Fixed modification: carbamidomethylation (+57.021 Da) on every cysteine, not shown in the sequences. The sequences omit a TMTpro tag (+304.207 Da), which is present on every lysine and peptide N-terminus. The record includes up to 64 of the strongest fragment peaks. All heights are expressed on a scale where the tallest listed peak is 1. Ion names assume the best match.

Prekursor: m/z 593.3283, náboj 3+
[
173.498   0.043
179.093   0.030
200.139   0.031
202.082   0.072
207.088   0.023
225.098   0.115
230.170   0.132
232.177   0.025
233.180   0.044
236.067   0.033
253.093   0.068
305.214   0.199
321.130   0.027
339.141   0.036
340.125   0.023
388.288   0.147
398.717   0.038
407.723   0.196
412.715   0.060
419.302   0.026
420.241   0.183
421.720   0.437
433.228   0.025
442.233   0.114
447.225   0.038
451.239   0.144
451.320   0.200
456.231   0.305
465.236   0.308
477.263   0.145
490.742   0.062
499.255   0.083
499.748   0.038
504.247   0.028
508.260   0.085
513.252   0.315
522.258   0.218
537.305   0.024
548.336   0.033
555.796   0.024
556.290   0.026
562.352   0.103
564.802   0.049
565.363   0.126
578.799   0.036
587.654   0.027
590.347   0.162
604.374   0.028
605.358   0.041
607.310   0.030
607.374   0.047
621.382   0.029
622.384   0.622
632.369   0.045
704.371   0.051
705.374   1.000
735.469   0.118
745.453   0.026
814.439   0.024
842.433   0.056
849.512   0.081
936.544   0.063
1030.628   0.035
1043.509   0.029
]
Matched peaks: 705.374 b4, 622.384 y3, 421.720 b5++, 513.252 b7-H2O++, 465.236 b6++, 456.231 b6-H2O++, 522.258 b7++, 451.320 y1, 305.214 intact tag, 420.241 b1, 590.347 b3, 477.263 b2, 565.363 y2, 735.469 y4, 225.098 internal-HS, 562.352 a3, 849.512 y5, 202.082 internal-SN, 253.093 internal-DH, 936.544 y6, 412.715 b5-H2O++, 842.433 b5, 605.358 y3-NH3, 578.799 b8++, 339.141 internal-HSN, 548.336 y2-NH3, 607.310 b9++, 1043.509 b7, 604.374 y3-H2O, 587.654 precursor-NH3+++, 321.130 internal-HSN-H2O, 814.439 a5, 537.305 y7++, 340.125 internal-DHS, 207.088 internal-HS-H2O
Putative IDs:
  DGIDHSNIGNK, probability 0.99
PTMs: only the fixed ones | Formula: C63[13C]14H126N18[15N]4O25 | Theoretical neutral mass: 1776.9616 Da | Error: +0.9 ppm | Share of listed intensity explained: 76% | Bond coverage: 10 of 10 | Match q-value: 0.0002 | From protein: RNA-binding protein 5 (Rbm5, B2GV05) | Location: 739-749 | Measured neutral mass: 1776.963 Da | Order taken from the database: none

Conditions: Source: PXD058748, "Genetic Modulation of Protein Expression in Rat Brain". Sampled organism(s): Rattus norvegicus. The sample: material: whole brain. Protease for the digest: trypsin. The peptide ions were fragmented by HCD; the mass spectrometer was Orbitrap Fusion.